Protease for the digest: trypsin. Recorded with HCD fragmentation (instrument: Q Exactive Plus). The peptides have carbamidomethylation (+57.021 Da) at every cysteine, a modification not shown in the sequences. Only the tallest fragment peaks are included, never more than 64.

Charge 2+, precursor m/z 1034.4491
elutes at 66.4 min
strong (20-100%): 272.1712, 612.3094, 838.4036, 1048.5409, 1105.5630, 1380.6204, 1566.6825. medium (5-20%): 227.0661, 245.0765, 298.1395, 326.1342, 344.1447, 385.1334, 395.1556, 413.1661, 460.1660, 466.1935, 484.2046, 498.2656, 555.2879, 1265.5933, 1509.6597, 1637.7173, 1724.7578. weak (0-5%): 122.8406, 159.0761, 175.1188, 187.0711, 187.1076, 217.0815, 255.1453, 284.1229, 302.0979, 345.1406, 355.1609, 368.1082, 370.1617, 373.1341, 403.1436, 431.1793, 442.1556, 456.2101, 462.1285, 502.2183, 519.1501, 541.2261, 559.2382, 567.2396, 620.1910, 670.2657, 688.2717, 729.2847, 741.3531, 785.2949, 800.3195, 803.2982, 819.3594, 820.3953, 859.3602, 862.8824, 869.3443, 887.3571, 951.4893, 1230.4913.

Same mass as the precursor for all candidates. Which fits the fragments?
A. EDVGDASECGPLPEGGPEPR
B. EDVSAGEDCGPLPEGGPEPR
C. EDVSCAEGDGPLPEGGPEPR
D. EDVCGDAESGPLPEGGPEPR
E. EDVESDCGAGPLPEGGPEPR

Best fit: B

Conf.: firm
Fragment assignments:
838.4036,y8
272.1712,y2
612.3094,y6
1105.5630,y11
1566.6825,y15
1048.5409,y10
1380.6204,y13
245.0765,b2
1265.5933,y12
555.2879,y5
413.1661,b4-H2O
498.2656,y4
1637.7173,y16
344.1447,b3
484.2046,b5-H2O
1509.6597,y14
326.1342,b3-H2O
1724.7578,y17
227.0661,b2-H2O
541.2261,b6-H2O
741.3531,y7
302.0979,GED internal
345.1406,SAGE internal
187.1076,VS internal
951.4893,y9
175.1188,y1
187.0711,GE internal
431.1793,b4
159.0761,SA internal
559.2382,b6
1230.4913,b12
373.1341,AGED internal
820.3953,y8-H2O
462.1285,GEDC internal
502.2183,b5
670.2657,b7-H2O
284.1229,PEG internal
688.2717,b7
567.2396,PEGGPE internal
255.1453,y2-NH3
803.2982,b8
785.2949,b8-H2O
217.0815,a2
862.8824,y17++
819.3594,y16++